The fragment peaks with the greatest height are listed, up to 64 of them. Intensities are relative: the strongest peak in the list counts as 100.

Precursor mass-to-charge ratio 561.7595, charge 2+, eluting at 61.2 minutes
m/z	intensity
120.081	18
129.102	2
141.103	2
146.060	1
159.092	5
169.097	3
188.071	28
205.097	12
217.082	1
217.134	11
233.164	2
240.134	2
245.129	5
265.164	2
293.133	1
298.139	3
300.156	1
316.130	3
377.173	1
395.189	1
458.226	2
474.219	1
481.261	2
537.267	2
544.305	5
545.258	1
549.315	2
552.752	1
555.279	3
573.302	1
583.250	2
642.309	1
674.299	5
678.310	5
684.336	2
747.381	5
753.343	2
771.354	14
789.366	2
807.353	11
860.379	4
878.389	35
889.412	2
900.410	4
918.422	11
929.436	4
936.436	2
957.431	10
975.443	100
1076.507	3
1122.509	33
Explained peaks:
  120.081 F immonium
  141.103 internal PA-CO
  159.092 W immonium
  169.097 internal PA
  205.097 y1
  217.082 internal ES
  217.134 a2
  245.129 b2
  298.139 internal PAE
  316.130 y2-H2O
  395.189 b7++
  458.226 internal AEKE
  474.219 internal EKES
  552.752 prec-H2O++
  555.279 internal PAEKE
  573.302 b5
  642.309 internal PAEKES
  678.310 y5
  684.336 b6-H2O
  807.353 y6
  860.379 y7-H2O
  878.389 y7
  900.410 b8-H2O
  918.422 b8
  957.431 y8-H2O
  975.443 y8
  1122.509 prec
Top candidate: FPAEKESEW
Assignment confidence: very strong, 99%
PTMs: none | Molecular formula: C52H71N11O17 | Calculated mass: 1121.5029 Da | Matched intensity: 75% | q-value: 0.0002 | From protein: Serine/threonine-protein phosphatase CPPED1 (CPPED1, Q9BRF8) | Protein positions: 21-29 | Organism: Homo sapiens | Observed mass: 1121.504 Da | Residues the ladder does not order: E6-S7

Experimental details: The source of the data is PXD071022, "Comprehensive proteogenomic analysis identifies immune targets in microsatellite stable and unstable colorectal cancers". Source species: Homo sapiens. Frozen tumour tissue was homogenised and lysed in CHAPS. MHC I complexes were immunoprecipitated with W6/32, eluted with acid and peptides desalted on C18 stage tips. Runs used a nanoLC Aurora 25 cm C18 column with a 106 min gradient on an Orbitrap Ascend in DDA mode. Sample details: material: primary tumor tissue (rectum); clinical group: rectum adenocarcinoma; extract: HLA class I peptides (W6/32 immunoprecipitation). Undigested sample; no protease applied. For these measurements the instrument was Orbitrap Ascend.